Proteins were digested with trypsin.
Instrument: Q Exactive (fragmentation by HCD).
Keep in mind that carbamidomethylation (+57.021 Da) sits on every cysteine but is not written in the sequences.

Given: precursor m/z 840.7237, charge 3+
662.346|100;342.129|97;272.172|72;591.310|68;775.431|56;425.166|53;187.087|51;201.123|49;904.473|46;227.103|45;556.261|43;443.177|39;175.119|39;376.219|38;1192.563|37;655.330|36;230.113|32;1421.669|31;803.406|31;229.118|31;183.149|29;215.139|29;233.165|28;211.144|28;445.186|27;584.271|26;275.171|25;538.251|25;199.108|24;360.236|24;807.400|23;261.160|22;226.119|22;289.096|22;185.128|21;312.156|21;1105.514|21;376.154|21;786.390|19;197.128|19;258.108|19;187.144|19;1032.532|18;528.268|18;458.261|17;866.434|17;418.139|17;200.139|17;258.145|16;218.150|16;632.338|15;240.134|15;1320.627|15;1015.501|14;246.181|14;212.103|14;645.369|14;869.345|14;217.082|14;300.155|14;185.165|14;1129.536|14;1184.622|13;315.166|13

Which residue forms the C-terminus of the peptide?
That is lysine (K).

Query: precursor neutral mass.
The calculation (m/z − 1.00728) × 3 returns 2519.149 Da.

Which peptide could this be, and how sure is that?
[Gln->pyro-Glu]-QFWPEDTLVTQCQEIASQTGAK [probable]

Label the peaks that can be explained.
662.346 -> y7 | 342.129 -> int(PED) | 591.310 -> y6 | 775.431 -> y8 | 201.123 -> y2-NH3 | 904.473 -> y9 | 556.261 -> int(PEDTL) | 443.177 -> int(PEDT) | 376.219 -> y4 | 1192.563 -> y11 | 655.330 -> int(PEDTLV) | 230.113 -> int(TGA) | 1421.669 -> y13 | 445.186 -> b3 | 275.171 -> y3 | 1032.532 -> y10 | 418.139 -> int(CQE) | 200.139 -> y2-H2O | 258.145 -> y3-NH3 | 218.150 -> y2 | 1320.627 -> y12 | 1015.501 -> y10-NH3 | 212.103 -> int(TGA-H2O) | 869.345 -> b7-H2O